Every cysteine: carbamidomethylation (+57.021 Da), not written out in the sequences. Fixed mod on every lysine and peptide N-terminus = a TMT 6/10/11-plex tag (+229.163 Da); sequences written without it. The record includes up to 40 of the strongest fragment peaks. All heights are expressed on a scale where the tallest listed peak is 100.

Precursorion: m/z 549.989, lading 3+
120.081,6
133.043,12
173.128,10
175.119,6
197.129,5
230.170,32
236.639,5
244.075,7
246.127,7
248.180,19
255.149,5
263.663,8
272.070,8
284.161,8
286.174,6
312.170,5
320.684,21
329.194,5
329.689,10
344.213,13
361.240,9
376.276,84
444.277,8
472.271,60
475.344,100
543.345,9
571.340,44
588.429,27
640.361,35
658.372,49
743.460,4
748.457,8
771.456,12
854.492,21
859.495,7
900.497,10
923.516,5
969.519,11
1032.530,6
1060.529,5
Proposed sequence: NQVSLT[Formyl]CLVK (0.90)
Modifications: formylation on T6; Formula: C66[13C]8H128N16[15N]2O21S; Calculated monoisotopic mass: 1646.9431 Da; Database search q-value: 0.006; Observed mass: 1646.945 Da
Assigned peaks:
475.344 → y(2)
376.276 → y(1)
472.271 → b(2)
658.372 → b(4)
571.340 → b(3)
640.361 → b(4)-H2O
230.170 → cleaved tag
588.429 → y(3)
344.213 → b(1)
133.043 → Imm-C(cam)
771.456 → b(5)
900.497 → b(6)
543.345 → a(3)
444.277 → a(2)
748.457 → y(4)
859.495 → y(5)-H2O
1032.530 → a(7)
1060.529 → b(7)
743.460 → a(5)

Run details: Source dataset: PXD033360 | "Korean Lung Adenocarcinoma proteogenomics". Sample: Homo sapiens. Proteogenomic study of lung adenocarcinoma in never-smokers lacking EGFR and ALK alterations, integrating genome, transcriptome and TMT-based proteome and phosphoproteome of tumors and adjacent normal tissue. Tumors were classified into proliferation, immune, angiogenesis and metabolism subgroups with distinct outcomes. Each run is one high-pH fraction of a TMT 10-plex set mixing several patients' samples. The sample: material: lung tissue; clinical group: never-smoker lung adenocarcinoma without EGFR or ALK alteration; extract: tryptic peptides, high-pH reversed-phase fraction, global proteome; fraction: 16. The protease here was trypsin. Instrument used: Q Exactive. Fragmentation used: HCD.